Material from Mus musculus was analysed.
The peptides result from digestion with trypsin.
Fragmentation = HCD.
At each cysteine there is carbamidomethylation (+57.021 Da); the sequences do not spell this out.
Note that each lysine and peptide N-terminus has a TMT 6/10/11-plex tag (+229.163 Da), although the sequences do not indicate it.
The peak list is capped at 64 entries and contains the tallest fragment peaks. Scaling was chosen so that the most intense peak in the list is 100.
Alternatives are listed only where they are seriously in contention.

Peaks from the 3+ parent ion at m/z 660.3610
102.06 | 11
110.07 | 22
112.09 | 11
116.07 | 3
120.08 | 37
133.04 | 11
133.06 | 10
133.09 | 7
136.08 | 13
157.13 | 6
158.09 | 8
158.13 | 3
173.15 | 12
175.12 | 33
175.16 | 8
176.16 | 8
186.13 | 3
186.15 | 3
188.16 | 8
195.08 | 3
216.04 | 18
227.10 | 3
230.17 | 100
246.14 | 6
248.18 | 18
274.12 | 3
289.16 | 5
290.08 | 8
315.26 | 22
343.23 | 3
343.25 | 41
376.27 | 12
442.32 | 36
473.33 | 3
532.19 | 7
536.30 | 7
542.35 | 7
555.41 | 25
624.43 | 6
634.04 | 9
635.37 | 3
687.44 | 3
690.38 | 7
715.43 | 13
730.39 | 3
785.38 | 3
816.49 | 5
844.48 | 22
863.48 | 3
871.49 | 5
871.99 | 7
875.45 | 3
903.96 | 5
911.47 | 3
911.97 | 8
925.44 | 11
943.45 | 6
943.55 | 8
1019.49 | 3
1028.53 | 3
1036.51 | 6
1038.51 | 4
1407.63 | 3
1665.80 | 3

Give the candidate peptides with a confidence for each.
LVLCEVFKY[+79.9663]NR
ID confidence: 0.99

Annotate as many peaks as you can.
m/z 102.06: E immonium
m/z 112.09: R-NH3 immonium
m/z 120.08: F immonium
m/z 133.04: C(cam) immonium
m/z 136.08: Y immonium
m/z 158.09: y1-NH3
m/z 175.12: y1
m/z 216.04: Y(ph) immonium
m/z 230.17: tag ion
m/z 274.12: internal-LC
m/z 289.16: y2
m/z 290.08: internal-CE
m/z 315.26: a1
m/z 343.25: b1
m/z 442.32: b2
m/z 532.19: y3
m/z 555.41: b3
m/z 687.44: a4
m/z 715.43: b4
m/z 816.49: a5
m/z 844.48: b5
m/z 943.55: b6
m/z 1019.49: y5-NH3
m/z 1036.51: y5
m/z 1407.63: y8-NH3

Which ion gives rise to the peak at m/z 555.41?
The ion b3 accounts for m/z 555.41: the first 3 residues (LVL), charge 1+.

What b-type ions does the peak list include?
b1, b2, b3, b4, b5 and b6.

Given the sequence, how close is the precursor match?
The error is +4.8 ppm, given a calculated m/z of 660.3578.

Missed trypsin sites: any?
Missed cleavage count: 1; located after K8.